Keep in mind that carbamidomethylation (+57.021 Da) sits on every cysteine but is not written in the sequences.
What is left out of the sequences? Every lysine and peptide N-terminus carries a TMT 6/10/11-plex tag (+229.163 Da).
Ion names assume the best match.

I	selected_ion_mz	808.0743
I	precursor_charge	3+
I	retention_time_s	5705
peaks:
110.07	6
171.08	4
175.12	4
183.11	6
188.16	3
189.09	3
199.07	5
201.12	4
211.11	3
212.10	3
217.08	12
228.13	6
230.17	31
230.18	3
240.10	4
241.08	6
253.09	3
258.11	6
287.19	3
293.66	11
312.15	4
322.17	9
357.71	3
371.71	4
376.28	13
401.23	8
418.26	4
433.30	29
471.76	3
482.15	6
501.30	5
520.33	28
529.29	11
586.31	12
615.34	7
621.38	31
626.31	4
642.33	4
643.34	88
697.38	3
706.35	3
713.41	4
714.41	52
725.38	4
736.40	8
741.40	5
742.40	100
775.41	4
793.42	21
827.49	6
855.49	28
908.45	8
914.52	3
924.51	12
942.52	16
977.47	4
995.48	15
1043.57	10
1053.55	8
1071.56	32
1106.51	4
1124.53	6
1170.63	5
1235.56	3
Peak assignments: y1 +K at 376.28 | y2 +G at 433.30 | y3 +S at 520.33 | y4 +T at 621.38 | y5 +D at 736.40 | y6 +G at 793.42 | y7 +D at 908.45 | y8 +S at 995.48 | y9 +E at 1124.53 | b1 +G at 287.19 | b2 +N at 401.23 | b3 +Q at 529.29 | b4 +G at 586.31 | b5 +G at 643.34 | b6 +V at 742.40 | b7 +I at 855.49 | b8 +S at 942.52 | b9 +E at 1071.56 | b10 +V at 1170.63 | y6-H2O at 775.41 | y8-H2O at 977.47 | y9-H2O at 1106.51 | y10-NH3 at 1235.56 | b5-NH3 at 626.31 | b6-NH3 at 725.38 | b8-H2O at 924.51 | b9-H2O at 1053.55 | a3 at 501.30 | a5 at 615.34 | a6 at 714.41 | a7 at 827.49 | a8 at 914.52 | a9 at 1043.57 | int TS-H2O at 171.08 | int IS-H2O at 183.11 | int TS at 189.09 | int SE-H2O at 199.07 | int IS at 201.12 | int SE at 217.08 | int VQ at 228.13 | int QE-H2O at 240.10 | int QE at 258.11 | cleaved tag at 230.17
Proposed peptide: GNQGGVISEVQESDGDTSGK - near certain, 99%
Modifications: only the fixed ones | Molecular formula: C93[13C]8H166N26[15N]2O40 | Monoisotopic mass: 2421.2025 Da | Mass error: -0.6 ppm | Share of listed intensity explained: 88% | Observed mass: 2421.201 Da

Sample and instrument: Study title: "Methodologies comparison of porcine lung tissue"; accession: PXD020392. Species of origin: Sus scrofa domesticus. The sample: material: lung tissue; tmt mix: control and hydrogen sulfide inhalation lung samples; fraction: fraction 4. The digest was prepared with trypsin. Spectra from Orbitrap Fusion Lumos, fragmentation method HCD.